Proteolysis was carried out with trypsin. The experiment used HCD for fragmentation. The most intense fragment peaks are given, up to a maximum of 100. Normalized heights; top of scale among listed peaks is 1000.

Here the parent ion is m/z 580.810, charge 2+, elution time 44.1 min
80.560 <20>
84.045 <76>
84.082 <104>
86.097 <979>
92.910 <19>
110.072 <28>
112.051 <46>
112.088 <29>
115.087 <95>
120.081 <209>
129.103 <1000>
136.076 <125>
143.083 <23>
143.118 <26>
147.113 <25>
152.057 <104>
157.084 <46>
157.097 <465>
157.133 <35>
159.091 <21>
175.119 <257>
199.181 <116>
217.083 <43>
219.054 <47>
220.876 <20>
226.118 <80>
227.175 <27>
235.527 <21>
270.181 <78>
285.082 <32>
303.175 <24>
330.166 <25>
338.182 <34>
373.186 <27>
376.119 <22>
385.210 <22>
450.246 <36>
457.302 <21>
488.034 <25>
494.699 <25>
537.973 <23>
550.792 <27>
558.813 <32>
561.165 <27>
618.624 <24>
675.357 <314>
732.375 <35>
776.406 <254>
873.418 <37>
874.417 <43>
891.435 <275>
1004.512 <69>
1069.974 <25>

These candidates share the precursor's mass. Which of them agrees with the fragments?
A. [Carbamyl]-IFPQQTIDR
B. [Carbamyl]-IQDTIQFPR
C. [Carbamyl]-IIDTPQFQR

The peptide is [Carbamyl]-IIDTPQFQR (C). Matched b and y ion counts: 3 for A, 3 for B and 11 for C.

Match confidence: probable
Marked peaks:
84.045	immonium Q-NH3
86.097	immonium L/I
112.088	immonium R-NH3
120.081	immonium F
129.103	a1
157.097	b1
175.119	y1
217.083	int. DT
226.118	int. PQ
270.181	b2
303.175	y2
330.166	int. IDT
338.182	y5++
373.186	int. PQF
385.210	b3
450.246	y3
675.357	y5
776.406	y6
873.418	y7-H2O
891.435	y7
1004.512	y8